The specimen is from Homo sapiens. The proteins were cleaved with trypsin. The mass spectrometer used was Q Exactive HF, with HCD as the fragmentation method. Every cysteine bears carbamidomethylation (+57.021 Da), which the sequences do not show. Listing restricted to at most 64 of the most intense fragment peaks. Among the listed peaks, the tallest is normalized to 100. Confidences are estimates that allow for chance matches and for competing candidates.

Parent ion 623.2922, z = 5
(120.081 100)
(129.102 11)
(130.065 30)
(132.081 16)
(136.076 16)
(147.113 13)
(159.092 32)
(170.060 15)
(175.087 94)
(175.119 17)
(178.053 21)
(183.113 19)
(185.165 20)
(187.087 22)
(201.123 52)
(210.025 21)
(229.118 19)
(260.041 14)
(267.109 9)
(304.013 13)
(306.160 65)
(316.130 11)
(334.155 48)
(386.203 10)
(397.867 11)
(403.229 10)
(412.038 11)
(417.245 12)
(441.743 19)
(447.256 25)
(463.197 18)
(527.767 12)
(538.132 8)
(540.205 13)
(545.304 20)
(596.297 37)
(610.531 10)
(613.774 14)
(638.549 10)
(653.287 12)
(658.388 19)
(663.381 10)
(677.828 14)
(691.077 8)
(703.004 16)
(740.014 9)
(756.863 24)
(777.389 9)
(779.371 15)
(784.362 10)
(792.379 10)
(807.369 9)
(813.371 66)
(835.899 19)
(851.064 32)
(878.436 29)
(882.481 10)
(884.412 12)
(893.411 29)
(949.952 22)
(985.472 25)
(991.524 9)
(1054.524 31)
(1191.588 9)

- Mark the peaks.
  175.12 y(1) +R
417.25 y(3) +LE
545.30 y(4) +Q
658.39 y(5) +L
882.48 y(7) +SH
441.74 y(7)(2+)
1054.52 y(9) +GD
527.77 y(9)(2+)
1191.59 y(10) +H
596.30 y(10)(2+)
397.87 y(10)(3+)
677.83 y(11)(2+) +Y
756.86 y(13)(2+) +GT
792.38 y(14)(2+) +A
835.90 y(15)(2+) +S
893.41 y(16)(2+) +D
949.95 y(17)(2+) +I
985.47 y(18)(2+) +A
703.00 y(19)(3+) +H
784.36 y(21)(3+) +DE
813.37 y(22)(3+) +S
851.06 y(23)(3+) +I
334.16 b(2) +FW
463.20 b(3) +E
884.41 y(16)-H2O(2+)
306.16 a(2)
183.11 int IS-H2O
201.12 int IS
229.12 int EV
267.11 int EH
316.13 int WE
120.08 imm(F)
136.08 imm(Y)
159.09 imm(W)

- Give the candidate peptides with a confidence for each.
  FWEVISDEHAIDSAGTYHGDSHLQLER [99%]

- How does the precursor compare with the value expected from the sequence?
  m/z (calc) = 623.2937; error = -2.4 ppm.

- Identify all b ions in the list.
  b2 and b3.

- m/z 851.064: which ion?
  What appears at m/z 851.064 is y(23)(3+), namely the last 23 residues (ISDEHAIDSAGTYHGDSHLQLER), charge 3+.

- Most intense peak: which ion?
  Identity of m/z 120.081: imm(F) - the immonium ion of phenylalanine.